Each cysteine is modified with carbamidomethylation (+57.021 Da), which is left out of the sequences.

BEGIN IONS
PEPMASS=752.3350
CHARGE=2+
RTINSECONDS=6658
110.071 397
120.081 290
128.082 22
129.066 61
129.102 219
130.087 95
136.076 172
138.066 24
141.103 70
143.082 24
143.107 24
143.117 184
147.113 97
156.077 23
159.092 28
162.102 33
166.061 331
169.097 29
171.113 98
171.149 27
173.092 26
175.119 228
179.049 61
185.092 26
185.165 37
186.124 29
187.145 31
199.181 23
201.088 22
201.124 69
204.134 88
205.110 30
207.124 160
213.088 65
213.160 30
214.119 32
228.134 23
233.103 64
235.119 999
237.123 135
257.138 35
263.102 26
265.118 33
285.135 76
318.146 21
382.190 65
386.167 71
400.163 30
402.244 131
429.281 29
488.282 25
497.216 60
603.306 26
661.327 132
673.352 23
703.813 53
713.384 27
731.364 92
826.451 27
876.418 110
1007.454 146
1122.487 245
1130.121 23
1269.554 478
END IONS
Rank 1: PHFDMSQGSDQVR (0.99)
Mods: none
Elemental formula: C62H94N20O22S
Monoisotopic mass: 1502.6572 Da
Backbone bonds with an ion: 8 of 12
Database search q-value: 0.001
Organism: Taeniopygia guttata
Order not fixed by the main ion series: S6-Q7, G8-D10, Q11-V12
Matched peaks: 175.119 -> y(1), 402.244 -> y(3), 661.327 -> y(6), 876.418 -> y(8), 1007.454 -> y(9), 1122.487 -> y(10), 1269.554 -> y(11), 703.813 -> y(12) 2+, 235.119 -> b(2), 382.190 -> b(3), 497.216 -> b(4), 207.124 -> a(2), 228.134 -> int QV, 257.138 -> int HF-CO, 263.102 -> int FD, 285.135 -> int HF, 400.163 -> int HFD, 110.071 -> imm(H), 120.081 -> imm(F)

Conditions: In terms of species, the sample is from Taeniopygia guttata. Conditions of this sample: run type: fraction series; extract: RIPA buffer protein extract, SDS-PAGE in-gel tryptic digest. Protein cleavage by trypsin. Data were collected with HCD fragmentation on Q Exactive.